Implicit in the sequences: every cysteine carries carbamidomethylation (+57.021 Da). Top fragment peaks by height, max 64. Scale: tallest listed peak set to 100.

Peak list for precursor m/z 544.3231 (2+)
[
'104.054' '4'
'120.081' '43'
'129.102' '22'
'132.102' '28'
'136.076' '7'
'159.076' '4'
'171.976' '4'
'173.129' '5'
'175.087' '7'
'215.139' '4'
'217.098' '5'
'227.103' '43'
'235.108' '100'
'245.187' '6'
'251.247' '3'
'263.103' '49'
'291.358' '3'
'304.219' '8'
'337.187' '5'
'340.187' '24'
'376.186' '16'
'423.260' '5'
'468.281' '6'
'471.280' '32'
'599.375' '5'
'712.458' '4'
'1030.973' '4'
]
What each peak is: [(132.10, "y1 +L"), (245.19, "y2 +L"), (471.28, "y4 +PE"), (599.38, "y5 +K"), (712.46, "y6 +L"), (263.10, "b2 +DF"), (376.19, "b3 +L"), (235.11, "a2"), (227.10, "internal PE"), (340.19, "internal PEL"), (468.28, "internal LKPE"), (120.08, "imm F")]
Top candidate: DFLLKPELL
Probability: 99%
Intensity explained: 80%
Backbone bonds with an ion: 6 of 8
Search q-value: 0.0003
Precursor neutral mass: 1086.632 Da
Termini: one end was not made by the enzyme

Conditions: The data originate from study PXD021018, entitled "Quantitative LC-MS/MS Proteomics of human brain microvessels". The sample derives from Homo sapiens. Sample conditions: material: brain microvessels; extract: tryptic peptides (FASP). Peptides were produced with trypsin as the protease. Acquisition: HCD on Q Exactive HF.